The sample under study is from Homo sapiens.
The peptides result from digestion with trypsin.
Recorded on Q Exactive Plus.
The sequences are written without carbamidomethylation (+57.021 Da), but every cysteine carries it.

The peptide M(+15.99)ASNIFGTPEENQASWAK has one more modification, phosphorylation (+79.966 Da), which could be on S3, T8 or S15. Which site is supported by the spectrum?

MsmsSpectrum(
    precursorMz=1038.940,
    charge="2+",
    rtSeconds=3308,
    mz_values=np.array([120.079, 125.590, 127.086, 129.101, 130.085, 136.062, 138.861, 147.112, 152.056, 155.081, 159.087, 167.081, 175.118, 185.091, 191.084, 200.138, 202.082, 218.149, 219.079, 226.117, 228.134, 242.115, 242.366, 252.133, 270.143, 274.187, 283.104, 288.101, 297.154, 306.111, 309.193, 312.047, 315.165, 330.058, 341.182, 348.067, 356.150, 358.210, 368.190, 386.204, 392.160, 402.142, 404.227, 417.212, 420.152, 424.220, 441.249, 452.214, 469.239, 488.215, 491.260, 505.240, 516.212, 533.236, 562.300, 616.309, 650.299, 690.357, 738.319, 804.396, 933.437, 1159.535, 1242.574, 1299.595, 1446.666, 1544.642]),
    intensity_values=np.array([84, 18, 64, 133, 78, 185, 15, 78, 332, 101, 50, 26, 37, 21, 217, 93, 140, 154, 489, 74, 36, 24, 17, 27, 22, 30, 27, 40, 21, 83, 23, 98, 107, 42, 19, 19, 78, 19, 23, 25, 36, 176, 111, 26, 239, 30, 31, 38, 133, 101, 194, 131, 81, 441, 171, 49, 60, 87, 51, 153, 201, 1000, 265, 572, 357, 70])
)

Fits T8, not S3: b3 at 306.111, b4 at 420.152 and b5 at 533.236. The observation of y4 at 491.260, y8 at 933.437 and y10 at 1159.535 is consistent with T8 and inconsistent with S15. The modification lies on T8, hence M(+15.99)ASNIFGT(+79.97)PEENQASWAK.

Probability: 99%
Fragment matches: 147.112 (y1 +K), 218.149 (y2 +A), 404.227 (y3 +W), 491.260 (y4 +S), 562.300 (y5 +A), 690.357 (y6 +Q), 804.396 (y7 +N), 933.437 (y8 +E), 1159.535 (y10 +PE), 1544.642 (y13 +FGT(+79.97)), 219.079 (b2 +M(+15.99)A), 306.111 (b3 +S), 420.152 (b4 +N), 533.236 (b5 +I), 129.101 (y1-H2O), 130.085 (y1-NH3), 200.138 (y2-H2O), 1242.574 (y11-H3PO4), 1299.595 (y12-H3PO4), 650.299 (y12-H3PO4(2+)), 1446.666 (y13-H3PO4), 155.081 (b2-CH4SO), 242.115 (b3-CH4SO), 288.101 (b3-H2O), 402.142 (b4-H2O), 469.239 (b5-CH4SO), 516.212 (b5-NH3), 616.309 (b6-CH4SO), 191.084 (a2), 392.160 (a4), 505.240 (a5), 202.082 (SN internal), 228.134 (NI internal), 297.154 (SNI-H2O internal), 315.165 (SNI internal), 386.204 (ASNI internal), 120.079 (immonium F)